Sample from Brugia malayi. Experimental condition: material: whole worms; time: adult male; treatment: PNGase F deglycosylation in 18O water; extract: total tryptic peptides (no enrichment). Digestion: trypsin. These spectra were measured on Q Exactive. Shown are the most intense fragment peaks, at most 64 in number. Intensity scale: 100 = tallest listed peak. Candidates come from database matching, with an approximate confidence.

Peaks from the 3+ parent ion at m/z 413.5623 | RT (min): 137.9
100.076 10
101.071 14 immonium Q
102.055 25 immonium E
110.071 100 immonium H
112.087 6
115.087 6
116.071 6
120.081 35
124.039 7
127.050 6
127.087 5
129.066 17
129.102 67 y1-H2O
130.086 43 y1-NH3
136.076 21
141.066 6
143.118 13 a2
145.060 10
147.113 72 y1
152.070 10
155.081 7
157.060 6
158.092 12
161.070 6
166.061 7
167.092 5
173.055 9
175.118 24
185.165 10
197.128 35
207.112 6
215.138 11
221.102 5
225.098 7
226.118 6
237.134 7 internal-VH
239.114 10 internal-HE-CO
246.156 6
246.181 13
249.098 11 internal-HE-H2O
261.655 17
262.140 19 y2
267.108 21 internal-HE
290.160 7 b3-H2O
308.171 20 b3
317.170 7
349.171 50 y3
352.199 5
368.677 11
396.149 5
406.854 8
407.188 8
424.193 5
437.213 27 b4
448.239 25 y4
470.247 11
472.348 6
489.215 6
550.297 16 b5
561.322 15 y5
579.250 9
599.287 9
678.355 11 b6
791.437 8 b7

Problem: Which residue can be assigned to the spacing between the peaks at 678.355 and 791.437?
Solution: Measured gap 113.082 versus residue mass 113.084: a match to leucine or isoleucine (L/I).

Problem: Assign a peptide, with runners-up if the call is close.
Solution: AVHEIQLVSDK
Estimated confidence: very strong, 99%

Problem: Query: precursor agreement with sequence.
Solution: From the calculated m/z, 413.5628, an error of -1.3 ppm follows.